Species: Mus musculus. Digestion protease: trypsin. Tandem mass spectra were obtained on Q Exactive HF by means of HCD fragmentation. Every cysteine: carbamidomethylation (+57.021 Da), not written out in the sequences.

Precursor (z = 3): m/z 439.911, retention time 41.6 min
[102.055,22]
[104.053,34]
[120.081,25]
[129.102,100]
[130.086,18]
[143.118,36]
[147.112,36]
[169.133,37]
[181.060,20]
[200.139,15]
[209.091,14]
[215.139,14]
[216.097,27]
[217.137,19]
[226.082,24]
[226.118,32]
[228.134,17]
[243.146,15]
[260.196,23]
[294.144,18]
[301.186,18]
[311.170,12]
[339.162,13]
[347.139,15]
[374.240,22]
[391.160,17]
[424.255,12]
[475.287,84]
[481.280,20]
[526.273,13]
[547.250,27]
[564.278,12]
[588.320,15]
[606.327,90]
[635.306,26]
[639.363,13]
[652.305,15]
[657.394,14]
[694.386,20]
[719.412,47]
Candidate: ENLNKLMTNLK (99%)
Formula: C56H100N16O18S
Theoretical neutral mass: 1316.7122 Da
Explained intensity: 64%
Cleavages seen: 8 of 10
Precursor neutral mass: 1316.711 Da
Ions assigned:
ion	m/z
y1 +K	147.112
y2 +L	260.196
y3 +N	374.240
y4 +T	475.287
y5 +M	606.327
y6 +L	719.412
y7(2+) +K	424.255
y8(2+) +N	481.280
y1-H2O	129.102
y1-NH3	130.086
y5-H2O	588.320
b2-H2O	226.082
b3-H2O	339.162
b6-H2O	694.386
a1	102.055
a2	216.097
int(NL-CO)	200.139
int(NL)	228.134
int(NK)	243.146
int(MTN)	347.139
immonium M	104.053